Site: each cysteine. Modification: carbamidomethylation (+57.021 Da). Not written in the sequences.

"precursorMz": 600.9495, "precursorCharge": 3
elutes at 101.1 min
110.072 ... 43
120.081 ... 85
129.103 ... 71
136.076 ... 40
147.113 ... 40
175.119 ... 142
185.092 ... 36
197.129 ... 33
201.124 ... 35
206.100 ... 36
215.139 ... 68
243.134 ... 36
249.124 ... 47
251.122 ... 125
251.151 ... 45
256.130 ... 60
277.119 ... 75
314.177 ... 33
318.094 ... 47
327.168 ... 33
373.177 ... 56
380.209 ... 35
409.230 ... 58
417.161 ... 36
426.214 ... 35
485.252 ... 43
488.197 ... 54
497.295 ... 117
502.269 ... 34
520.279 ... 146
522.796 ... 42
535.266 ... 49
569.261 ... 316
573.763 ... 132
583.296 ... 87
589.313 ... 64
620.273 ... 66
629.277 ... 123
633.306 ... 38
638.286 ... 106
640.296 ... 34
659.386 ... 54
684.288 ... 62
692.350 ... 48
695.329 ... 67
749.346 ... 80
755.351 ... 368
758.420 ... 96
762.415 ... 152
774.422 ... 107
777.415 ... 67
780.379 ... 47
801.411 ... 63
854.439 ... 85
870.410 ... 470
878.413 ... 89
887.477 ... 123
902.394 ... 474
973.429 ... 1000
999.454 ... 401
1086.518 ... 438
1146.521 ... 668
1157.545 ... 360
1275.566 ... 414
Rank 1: GAVDSDVAIAFADCPHR (99%)
PTMs: only the fixed ones
Precursor mass error: +0.3 ppm
Matched intensity: 36%
Stretches of unproven order: G1-V7, F11-A12, P15-H16
Assignments:
* 175.119 = y1
* 409.230 = y3
* 569.261 = y4
* 684.288 = y5
* 902.394 = y7
* 973.429 = y8
* 1086.518 = y9
* 1157.545 = y10
* 318.094 = int. DSD
* 417.161 = int. VDSD
* 110.072 = imm(H)
* 120.081 = imm(F)

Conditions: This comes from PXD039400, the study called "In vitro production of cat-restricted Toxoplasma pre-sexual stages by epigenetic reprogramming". Species in the dataset: Homo sapiens and Toxoplasma gondii RH. Proteins were digested with trypsin. These spectra were measured on Q Exactive HF.